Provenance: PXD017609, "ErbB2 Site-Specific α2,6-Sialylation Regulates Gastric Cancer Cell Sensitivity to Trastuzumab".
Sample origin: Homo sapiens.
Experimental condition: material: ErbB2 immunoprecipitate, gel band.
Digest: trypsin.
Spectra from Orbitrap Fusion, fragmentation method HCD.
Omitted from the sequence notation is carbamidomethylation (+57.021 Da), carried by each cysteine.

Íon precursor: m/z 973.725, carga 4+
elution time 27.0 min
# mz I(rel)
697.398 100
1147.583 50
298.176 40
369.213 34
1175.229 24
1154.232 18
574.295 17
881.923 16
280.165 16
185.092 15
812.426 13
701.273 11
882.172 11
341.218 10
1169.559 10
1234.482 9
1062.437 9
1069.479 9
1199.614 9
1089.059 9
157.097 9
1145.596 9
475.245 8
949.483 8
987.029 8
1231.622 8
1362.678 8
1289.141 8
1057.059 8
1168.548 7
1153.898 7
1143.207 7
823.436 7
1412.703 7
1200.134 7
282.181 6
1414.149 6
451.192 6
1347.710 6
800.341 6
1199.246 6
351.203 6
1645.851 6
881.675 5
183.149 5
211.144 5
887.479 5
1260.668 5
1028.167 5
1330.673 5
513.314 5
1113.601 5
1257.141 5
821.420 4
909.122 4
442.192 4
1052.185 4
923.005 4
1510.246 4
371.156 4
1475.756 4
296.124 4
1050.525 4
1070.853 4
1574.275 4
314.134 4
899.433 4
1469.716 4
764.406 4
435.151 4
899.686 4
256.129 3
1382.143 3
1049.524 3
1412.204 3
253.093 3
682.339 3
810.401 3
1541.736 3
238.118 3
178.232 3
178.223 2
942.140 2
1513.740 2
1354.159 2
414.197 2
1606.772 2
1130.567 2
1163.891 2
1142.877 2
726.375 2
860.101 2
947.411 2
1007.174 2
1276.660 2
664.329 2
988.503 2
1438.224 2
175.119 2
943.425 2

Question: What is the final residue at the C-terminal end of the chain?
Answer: That is arginine (R).

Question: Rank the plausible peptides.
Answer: SPLAPSEGAGSDVFDGDLGM[+15.9949]GAAKGLQSLPTHDPSPLQR
Estimated probability: 0.99
Could also be: nothing close

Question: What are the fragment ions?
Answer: 175.12 = y1, 513.31 = y4, 697.40 = y6, 812.43 = y7, 949.48 = y8, 475.25 = y8 2+, 1050.53 = y9, 1147.58 = y10, 574.30 = y10 2+, 1260.67 = y11, 1347.71 = y12, 1475.76 = y13, 1645.85 = y15, 823.44 = y15 2+, 887.48 = y16 2+, 923.01 = y17 2+, 987.03 = y19 2+, 1089.06 = y21 2+, 726.38 = y21 3+, 1145.60 = y22 2+, 1231.62 = y24 2+, 821.42 = y24 3+, 1289.14 = y25 2+, 1362.68 = y26 2+, 1412.20 = y27 2+, 1469.72 = y28 2+, 1541.74 = y30 2+, 1028.17 = y30 3+, 1070.85 = y32 3+, 1142.88 = y34 3+, 1175.23 = y35 3+, 899.43 = y36 4+, 185.09 = b2, 298.18 = b3, 369.21 = b4, 682.34 = b7, 810.40 = b9, 1069.48 = b12, 1168.55 = b13, 1130.57 = y10-NH3, 1330.67 = y12-NH3, 1057.06 = y21-CH4SO 2+, 1113.60 = y22-CH4SO 2+, 1257.14 = y25-CH4SO 2+, 1354.16 = y26-NH3 2+, 280.17 = b3-H2O, 351.20 = b4-H2O, 664.33 = b7-H2O, 157.10 = a2, 341.22 = a4, 183.15 = int(PL-CO), 211.14 = int(PL), 238.12 = int(APS-H2O), 253.09 = int(HD), 256.13 = int(APS), 282.18 = int(PLA), 296.12 = int(PSE-H2O), 314.13 = int(PSE), 371.16 = int(PSEG), 435.15 = int(FDGD), 442.19 = int(PSEGA), 451.19 = int(PTHD), 899.69 = y36 4+ iso1, 1169.56 = b13 iso1, 1412.70 = y27 2+ iso1